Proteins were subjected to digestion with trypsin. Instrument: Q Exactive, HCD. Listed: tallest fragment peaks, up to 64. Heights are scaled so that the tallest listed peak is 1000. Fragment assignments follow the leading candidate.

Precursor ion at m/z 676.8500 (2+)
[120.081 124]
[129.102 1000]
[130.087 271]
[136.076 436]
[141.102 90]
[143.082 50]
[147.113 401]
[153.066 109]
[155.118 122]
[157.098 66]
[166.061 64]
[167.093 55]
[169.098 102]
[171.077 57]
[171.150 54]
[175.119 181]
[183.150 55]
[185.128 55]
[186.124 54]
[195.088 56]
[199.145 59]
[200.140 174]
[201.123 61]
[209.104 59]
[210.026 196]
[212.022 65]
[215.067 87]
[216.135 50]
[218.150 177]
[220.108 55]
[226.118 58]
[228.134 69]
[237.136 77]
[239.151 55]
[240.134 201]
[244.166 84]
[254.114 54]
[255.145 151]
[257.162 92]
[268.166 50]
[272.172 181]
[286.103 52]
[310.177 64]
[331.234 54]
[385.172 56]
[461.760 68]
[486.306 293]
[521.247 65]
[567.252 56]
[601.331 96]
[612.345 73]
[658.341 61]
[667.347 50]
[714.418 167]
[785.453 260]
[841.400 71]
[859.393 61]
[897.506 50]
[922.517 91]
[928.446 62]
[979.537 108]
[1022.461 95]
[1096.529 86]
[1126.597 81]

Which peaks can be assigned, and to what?
y1-H2O (129.10) | imm Y (136.08) | y1 (147.11) | y1-NH3 (130.09) | b3-NH3 (240.13) | y2 (218.15) | y2-H2O (200.14) | b2-NH3 (169.10) | b10 (1022.46) | b3 (257.16) | y10 (1096.53) | y8 (928.45) | y2-NH3 (201.12) | b9 (859.39) | int GAP (226.12) | int PASE (385.17) | b3-H2O (239.15) | b2 (186.12) | y3 (331.23)

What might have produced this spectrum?
#1 KGAPASEMSYLAK	99%

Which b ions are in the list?
b2, b3, b9 and b10.